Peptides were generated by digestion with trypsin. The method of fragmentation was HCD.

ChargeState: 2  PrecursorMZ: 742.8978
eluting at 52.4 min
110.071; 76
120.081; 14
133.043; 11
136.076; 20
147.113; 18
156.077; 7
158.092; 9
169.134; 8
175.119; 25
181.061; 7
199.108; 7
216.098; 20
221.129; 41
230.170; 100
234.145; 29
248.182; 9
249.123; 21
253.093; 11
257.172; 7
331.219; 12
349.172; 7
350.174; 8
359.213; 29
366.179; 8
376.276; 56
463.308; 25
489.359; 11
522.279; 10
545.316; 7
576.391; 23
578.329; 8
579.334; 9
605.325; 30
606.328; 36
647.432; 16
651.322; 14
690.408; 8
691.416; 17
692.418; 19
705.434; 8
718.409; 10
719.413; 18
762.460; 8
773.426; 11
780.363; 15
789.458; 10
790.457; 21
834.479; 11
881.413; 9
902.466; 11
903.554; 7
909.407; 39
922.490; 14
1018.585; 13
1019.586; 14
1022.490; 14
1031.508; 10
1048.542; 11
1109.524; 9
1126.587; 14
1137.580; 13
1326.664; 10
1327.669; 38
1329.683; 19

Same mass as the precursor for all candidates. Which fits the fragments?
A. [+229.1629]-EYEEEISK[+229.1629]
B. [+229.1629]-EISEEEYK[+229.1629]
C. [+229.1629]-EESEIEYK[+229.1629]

Choice A, [+229.1629]-EYEEEISK[+229.1629]. b and y ions that find a matching peak: 13 for A, 4 for B and 4 for C.

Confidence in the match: 99%
Assigned peaks: 376.276 y(1); 463.308 y(2); 576.391 y(3); 705.434 y(4); 834.479 y(5); 1126.587 y(7); 359.213 b(1); 522.279 b(2); 651.322 b(3); 780.363 b(4); 909.407 b(5); 1022.490 b(6); 1109.524 b(7); 331.219 a(1); 881.413 a(5); 136.076 immonium Y; 230.170 whole tag